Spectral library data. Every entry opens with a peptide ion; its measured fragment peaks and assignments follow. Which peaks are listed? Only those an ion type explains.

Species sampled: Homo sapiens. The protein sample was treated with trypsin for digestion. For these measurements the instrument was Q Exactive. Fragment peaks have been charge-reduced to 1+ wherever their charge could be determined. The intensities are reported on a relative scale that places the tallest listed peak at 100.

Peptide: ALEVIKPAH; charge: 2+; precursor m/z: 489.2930
156.076 -> I=47 y1
157.133 -> I=85 a2
185.128 -> I=62 b2
227.114 -> I=7 y2
314.169 -> I=37 b3
324.166 -> I=100 y3
388.225 -> I=28 y7-H2O 2+
413.239 -> I=8 b4
452.261 -> I=35 y4
565.346 -> I=39 y5
664.414 -> I=21 y6
775.449 -> I=8 y7-H2O
793.453 -> I=11 y7
906.540 -> I=15 y8
Reliability: 99%

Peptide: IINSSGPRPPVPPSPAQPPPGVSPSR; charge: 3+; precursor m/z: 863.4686
175.117 -> I=1 y1
199.180 -> I=7 a2
227.174 -> I=5 b2
228.134 -> I=1 internal-IN
282.143 -> I=2 internal-PPS
297.154 -> I=5 internal-PAQ
341.217 -> I=1 b3
350.191 -> I=1 y7 2+
446.233 -> I=1 y4
559.821 -> I=1 b11 2+
578.291 -> I=7 internal-PPSPAQ
608.344 -> I=1 b12 2+
699.378 -> I=8 y7
740.391 -> I=4 b15-NH3 2+
796.428 -> I=27 y8
825.448 -> I=4 b8
893.478 -> I=100 y9
1021.538 -> I=5 y10
1090.632 -> I=6 a11
1118.627 -> I=49 b11
1189.628 -> I=17 y12
1373.710 -> I=4 y14
1470.762 -> I=77 y15
1695.904 -> I=8 b17
2017.087 -> I=8 y20
2074.120 -> I=15 y21
2161.140 -> I=9 y22
2362.219 -> I=43 y24
Reliability: 99%